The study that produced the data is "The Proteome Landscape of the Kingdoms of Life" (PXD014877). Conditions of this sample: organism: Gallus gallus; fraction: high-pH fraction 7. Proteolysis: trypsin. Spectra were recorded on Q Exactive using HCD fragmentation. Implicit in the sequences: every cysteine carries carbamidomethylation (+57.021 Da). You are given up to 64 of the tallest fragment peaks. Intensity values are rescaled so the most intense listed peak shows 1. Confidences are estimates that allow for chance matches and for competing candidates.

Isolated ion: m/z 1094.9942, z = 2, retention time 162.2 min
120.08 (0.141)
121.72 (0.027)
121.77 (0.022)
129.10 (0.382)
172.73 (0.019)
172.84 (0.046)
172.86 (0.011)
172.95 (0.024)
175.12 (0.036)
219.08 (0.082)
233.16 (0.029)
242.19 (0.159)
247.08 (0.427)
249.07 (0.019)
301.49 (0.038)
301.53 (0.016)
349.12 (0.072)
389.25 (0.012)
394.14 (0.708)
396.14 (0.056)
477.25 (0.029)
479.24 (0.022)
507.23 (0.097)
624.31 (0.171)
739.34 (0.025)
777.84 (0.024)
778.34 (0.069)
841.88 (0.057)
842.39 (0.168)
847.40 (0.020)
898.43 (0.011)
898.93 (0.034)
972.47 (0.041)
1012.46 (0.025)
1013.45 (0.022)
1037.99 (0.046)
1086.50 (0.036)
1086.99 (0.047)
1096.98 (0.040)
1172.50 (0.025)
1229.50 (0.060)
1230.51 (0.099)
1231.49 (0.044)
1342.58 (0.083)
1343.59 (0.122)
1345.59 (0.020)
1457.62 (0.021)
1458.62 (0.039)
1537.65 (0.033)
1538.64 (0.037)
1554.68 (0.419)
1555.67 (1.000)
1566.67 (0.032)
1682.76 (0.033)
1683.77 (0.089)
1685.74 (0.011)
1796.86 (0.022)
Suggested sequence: DMFLKPDLGCCLDFSTNR
Match probability: 99%
Close rivals: nothing close
Modifications: only the fixed ones
Formula: C93H145N25O30S3
Precursor error: -0.6 ppm
Share of listed intensity explained: 53%
Cleavages seen: 13 of 17
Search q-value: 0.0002
Protein match: MYB binding protein 1a (MYBBP1A, A0A8V1AI99)
Stretches of unproven order: D1-M2, C11-L12, S15-N17
Fragment assignments: 120.08 = F immonium | 175.12 = y1 | 219.08 = a2 | 242.19 = internal-LK | 247.08 = b2 | 389.25 = internal-FLK | 394.14 = b3 | 477.25 = y4 | 479.24 = a4 | 507.23 = b4 | 624.31 = y5 | 739.34 = y6 | 777.84 = y13(2+) | 841.88 = y14(2+) | 847.40 = b7 | 898.43 = y15(2+) | 1012.46 = y8 | 1086.50 = precursor-NH3(2+) | 1172.50 = y9 | 1229.50 = y10 | 1342.58 = y11 | 1343.59 = y11 iso1 | 1457.62 = y12 | 1537.65 = y13-NH3 | 1538.64 = y13-NH3 iso1 | 1554.68 = y13 | 1682.76 = y14